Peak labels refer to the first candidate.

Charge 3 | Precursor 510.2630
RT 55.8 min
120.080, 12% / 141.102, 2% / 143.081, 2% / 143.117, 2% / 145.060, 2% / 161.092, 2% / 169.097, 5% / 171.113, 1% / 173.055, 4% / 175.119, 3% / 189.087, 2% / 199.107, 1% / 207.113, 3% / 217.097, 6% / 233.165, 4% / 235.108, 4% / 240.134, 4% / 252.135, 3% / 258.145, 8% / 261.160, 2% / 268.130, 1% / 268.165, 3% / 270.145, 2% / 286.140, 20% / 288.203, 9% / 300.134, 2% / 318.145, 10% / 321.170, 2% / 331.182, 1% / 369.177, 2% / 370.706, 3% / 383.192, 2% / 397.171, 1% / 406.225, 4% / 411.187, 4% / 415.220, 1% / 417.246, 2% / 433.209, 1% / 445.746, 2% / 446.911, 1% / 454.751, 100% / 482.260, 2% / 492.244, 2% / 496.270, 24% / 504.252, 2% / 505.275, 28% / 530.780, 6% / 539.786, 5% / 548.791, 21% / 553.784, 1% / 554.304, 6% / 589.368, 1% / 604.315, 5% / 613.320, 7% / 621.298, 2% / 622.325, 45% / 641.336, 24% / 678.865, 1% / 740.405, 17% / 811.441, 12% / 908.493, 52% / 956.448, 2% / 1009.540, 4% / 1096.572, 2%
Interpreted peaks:
* 454.751 = y8 2+
* 908.493 = y8
* 622.325 = y11 2+
* 505.275 = y9 2+
* 641.336 = y5
* 496.270 = y9-H2O 2+
* 548.791 = y10 2+
* 286.140 = b3
* 740.405 = y6
* 120.080 = immonium F
* 811.441 = y7
* 288.203 = y2
* 258.145 = a3
* 613.320 = y11-H2O 2+
* 217.097 = internal-FS-H2O
* 554.304 = y4
* 169.097 = internal-PA
* 539.786 = y10-H2O 2+
* 1009.540 = y9
* 173.055 = b2
* 235.108 = internal-FS
* 406.225 = y7 2+
* 233.165 = internal-IF-CO
* 268.165 = internal-PAV
* 370.706 = y6 2+
* 207.113 = internal-FS-CO
* 252.135 = internal-TPA-H2O
* 175.119 = y1
* 417.246 = y3
* 1096.572 = y10
* 141.102 = internal-PA-CO
* 143.117 = internal-GI-CO
* 445.746 = y8-H2O 2+
* 189.087 = internal-ST
* 621.298 = internal-PAVSHE
* 145.060 = a2
* 161.092 = internal-ST-CO
* 321.170 = y5 2+
* 261.160 = internal-IF
* 270.145 = internal-TPA
* 415.220 = y11 3+
* 678.865 = y12 2+
* 433.209 = b4
* 171.113 = internal-GI
* 268.130 = b3-H2O
* 199.107 = internal-TP
Rank 1: DGIFSTPAVSHEIR - almost certain, 99%
Mods: none
Precursor error: -0.6 ppm

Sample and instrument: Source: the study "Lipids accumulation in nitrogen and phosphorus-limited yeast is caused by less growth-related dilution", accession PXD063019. The study covers Yarrowia lipolytica and Rhodotorula toruloides. Recorded for this sample: strain: IFO0880; material: cells; method: label-free data-dependent acquisition, Orbitrap Fusion Lumos. Enzyme used for proteolysis: trypsin. The fragments were produced by HCD.